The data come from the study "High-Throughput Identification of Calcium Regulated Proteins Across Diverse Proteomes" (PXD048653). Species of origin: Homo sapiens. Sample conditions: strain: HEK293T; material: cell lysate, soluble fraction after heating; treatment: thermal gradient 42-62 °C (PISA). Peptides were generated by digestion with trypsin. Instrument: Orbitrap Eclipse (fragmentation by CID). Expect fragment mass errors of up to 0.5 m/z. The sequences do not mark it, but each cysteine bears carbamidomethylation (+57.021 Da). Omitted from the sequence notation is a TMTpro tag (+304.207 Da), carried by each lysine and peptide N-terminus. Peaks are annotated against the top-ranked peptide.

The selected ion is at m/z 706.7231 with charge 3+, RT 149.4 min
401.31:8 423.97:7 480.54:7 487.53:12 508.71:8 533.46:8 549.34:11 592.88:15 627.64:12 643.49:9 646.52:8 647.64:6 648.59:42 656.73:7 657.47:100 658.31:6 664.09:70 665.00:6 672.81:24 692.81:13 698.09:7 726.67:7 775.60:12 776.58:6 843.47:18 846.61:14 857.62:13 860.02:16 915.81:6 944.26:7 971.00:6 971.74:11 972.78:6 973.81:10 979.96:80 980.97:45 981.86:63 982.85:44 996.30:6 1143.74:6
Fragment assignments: 401.31: y3+; 487.53: y8++; 533.46: b2+; 646.52: b3+; 672.81: y12++; 775.60: b4+; 776.58: b4+ M+1; 846.61: b5+; 857.62: y7-NH3+
Peptide: EVLEALGEVMVSRPRE
Reliability: 0.90
Chemical formula: C85[13C]7H157N23[15N]2O29S
Intensity explained: 14%
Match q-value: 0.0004
Protein match: ATP-binding cassette sub-family F member 1 (ABCF1, Q8NE71)
Position in protein: 830-845
Protein's organism: Homo sapiens